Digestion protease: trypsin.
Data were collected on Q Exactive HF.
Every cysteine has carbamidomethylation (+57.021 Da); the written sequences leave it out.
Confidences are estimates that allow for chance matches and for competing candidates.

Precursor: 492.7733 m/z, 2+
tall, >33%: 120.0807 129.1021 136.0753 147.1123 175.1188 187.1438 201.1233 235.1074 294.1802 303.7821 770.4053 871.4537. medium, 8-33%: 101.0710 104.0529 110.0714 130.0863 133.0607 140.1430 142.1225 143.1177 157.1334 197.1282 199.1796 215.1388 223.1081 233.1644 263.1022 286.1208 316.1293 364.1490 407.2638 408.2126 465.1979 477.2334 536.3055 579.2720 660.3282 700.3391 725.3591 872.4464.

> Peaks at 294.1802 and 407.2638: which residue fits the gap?
Peak-to-peak difference 113.0836; matches leucine or isoleucine (L/I), residue mass 113.0841.

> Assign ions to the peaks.
y1 147.1123
y2 294.1802
y3 407.2638
y4 536.3055
y6 770.4053
y7 871.4537
b2 215.1388
y1-H2O 129.1021
y1-NH3 130.0863
b2-H2O 197.1282
a2 187.1438
internal SFE 364.1490
internal TSFE 465.1979
internal SFEL 477.2334
imm F 120.0807

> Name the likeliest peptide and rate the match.
1) ITSFELFK	firm, 99%